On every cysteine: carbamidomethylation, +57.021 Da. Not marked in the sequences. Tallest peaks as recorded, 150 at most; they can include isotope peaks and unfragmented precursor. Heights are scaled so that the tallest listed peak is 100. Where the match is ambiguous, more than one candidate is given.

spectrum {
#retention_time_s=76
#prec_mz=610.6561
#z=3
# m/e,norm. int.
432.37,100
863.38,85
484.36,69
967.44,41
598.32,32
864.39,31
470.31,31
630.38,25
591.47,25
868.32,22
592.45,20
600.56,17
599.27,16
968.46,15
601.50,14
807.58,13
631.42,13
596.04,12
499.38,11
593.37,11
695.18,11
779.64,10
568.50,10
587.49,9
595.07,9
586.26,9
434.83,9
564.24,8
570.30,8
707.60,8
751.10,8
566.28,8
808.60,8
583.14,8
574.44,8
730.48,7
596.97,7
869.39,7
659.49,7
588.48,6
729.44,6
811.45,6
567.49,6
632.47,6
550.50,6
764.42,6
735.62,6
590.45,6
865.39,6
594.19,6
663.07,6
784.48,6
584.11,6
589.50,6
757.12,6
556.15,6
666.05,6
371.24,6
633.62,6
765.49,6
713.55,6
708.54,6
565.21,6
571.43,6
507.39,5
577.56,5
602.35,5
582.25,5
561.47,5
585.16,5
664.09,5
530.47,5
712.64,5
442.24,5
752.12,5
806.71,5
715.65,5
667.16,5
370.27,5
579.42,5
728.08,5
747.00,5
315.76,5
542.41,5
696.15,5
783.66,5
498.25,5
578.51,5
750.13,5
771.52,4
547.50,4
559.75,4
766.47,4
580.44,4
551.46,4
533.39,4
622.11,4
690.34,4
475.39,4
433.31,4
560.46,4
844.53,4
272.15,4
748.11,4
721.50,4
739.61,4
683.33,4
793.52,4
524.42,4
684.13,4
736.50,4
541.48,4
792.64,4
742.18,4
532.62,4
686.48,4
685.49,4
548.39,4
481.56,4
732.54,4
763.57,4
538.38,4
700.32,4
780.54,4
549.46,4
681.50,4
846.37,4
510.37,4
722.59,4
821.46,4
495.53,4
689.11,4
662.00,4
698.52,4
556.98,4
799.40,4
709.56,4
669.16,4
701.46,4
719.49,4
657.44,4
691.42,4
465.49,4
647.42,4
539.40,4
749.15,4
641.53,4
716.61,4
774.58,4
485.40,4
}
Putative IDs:
1) AAADLQLQGVPAMFVNGK: 99%
Chemical formula: C81H132N22O24S
Error: -2.2 ppm
Intensity explained: 35%
Observed mass: 1828.946 Da
Residues the ladder does not order: A1-L5, Q8-G9, P11-A12, V15-K18
Peak identities:
* 432.37 = y8^2+
* 434.83 = b9^2+
* 442.24 = b5
* 484.36 = b10^2+
* 564.24 = y5
* 568.50 = b12^2+
* 570.30 = b6
* 683.33 = b7
* 695.18 = y6
* 696.15 = y6 13C
* 707.60 = b14^2+
* 863.38 = y8
* 864.39 = y8 13C
* 868.32 = b9
* 869.39 = b9 13C
* 967.44 = b10
* 968.46 = b10 13C

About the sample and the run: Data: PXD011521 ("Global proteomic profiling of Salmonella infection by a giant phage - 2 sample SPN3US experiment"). Protease for the digest: trypsin. MS/MS acquired on LTQ Orbitrap Velos. Fragment m/z values are accurate only to about 0.5.